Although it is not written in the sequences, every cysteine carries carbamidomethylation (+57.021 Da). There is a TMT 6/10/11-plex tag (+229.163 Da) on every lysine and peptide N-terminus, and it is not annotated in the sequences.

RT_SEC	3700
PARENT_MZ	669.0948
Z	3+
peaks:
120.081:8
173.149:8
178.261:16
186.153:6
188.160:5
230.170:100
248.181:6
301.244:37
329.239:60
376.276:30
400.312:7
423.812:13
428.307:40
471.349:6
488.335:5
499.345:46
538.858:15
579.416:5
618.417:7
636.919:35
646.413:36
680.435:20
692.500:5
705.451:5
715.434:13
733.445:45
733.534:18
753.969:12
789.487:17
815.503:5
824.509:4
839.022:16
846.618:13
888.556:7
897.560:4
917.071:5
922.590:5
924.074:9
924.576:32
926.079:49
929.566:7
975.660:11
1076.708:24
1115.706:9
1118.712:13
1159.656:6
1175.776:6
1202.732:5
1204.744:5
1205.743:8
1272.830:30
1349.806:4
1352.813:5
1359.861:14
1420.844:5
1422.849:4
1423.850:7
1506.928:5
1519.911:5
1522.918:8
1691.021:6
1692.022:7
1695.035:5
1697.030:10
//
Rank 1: VVAFSPVTELKK [0.99]
Elemental formula: C86[13C]12H164N17[15N]3O23 | Theoretical neutral mass: 2004.2592 Da | Precursor error: +1.7 ppm | Explained intensity: 73% | Neutral mass: 2004.263 Da
Assignments:
whole tag	230.170
b(1)	329.239
b(3)	499.345
b(5)	733.445
b(2)	428.307
a(1)	301.244
b(4)	646.413
y(7)^2	636.919
y(1)	376.276
y(7)	1272.830
y(5)	1076.708
y(8)^2	680.435
y(2)	733.534
y(10)^2	789.487
y(11)^2	839.022
y(5)^2	538.858
y(8)	1359.861
y(3)^2	423.812
b(5)-H2O	715.434
y(3)	846.618
y(9)^2	753.969
y(4)	975.660
imm(F)	120.081
a(2)	400.312
a(4)	618.417
b(7)	929.566
b(9)	1159.656
a(3)	471.349
y(6)	1175.776
y(9)	1506.928
y(4)^2	488.335
b(11)^2	815.503
a(5)	705.451
internal-PVTELK	897.560

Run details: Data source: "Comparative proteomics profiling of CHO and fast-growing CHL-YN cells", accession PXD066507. Origin (species): Cricetulus griseus. Recorded for this sample: tmt channels: CHO-K1-IgG cells, CHL-YN-IgG cells, lung tissue (triplicates); fraction: 23. Proteins were digested with trypsin. Run on Orbitrap Fusion Lumos, fragmented with HCD.